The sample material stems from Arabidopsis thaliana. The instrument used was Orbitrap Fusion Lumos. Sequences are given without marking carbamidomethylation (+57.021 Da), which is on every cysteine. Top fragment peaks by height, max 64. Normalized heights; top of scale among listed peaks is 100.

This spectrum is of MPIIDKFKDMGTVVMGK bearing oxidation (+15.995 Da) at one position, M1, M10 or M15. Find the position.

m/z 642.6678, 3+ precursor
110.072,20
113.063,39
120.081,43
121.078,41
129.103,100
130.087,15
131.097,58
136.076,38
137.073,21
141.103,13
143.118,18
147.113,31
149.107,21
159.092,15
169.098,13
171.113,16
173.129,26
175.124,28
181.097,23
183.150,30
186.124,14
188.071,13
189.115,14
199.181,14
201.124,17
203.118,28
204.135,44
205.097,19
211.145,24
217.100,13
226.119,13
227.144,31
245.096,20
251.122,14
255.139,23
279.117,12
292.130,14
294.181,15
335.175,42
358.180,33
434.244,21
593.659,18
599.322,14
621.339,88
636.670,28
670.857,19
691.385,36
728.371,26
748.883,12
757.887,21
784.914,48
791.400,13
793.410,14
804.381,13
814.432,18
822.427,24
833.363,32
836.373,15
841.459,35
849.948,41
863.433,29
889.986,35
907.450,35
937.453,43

Modification at M1 explains y14++ at 784.914, y15++ at 841.459 and y9 at 937.453; modification at M10 does not. When tested against y3 at 335.175, y14++ at 784.914 and y9 at 937.453, the placement at M1 holds and the placement at M15 does not. The site turns out to be M1: M(ox)PIIDKFKDMGTVVMGK.

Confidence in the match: 0.99
Fragment assignments: y1-H2O 129.103, prec-CH4SO+++ 621.339, y14++ 784.914, y2 204.135, y9 937.453, Imm-F 120.081, y3 335.175, y7 691.385, y15++ 841.459, y16++ 889.986, b3 358.180, y1 147.113, prec-H2O+++ 636.670, y13++ 728.371, y8 822.427, b2-CH4SO 181.097, y4 434.244, b2 245.096, y12++ 670.857, y16+++ 593.659, b3-CH4SO 294.181, y1-NH3 130.087, y2-H2O 186.124, a2 217.100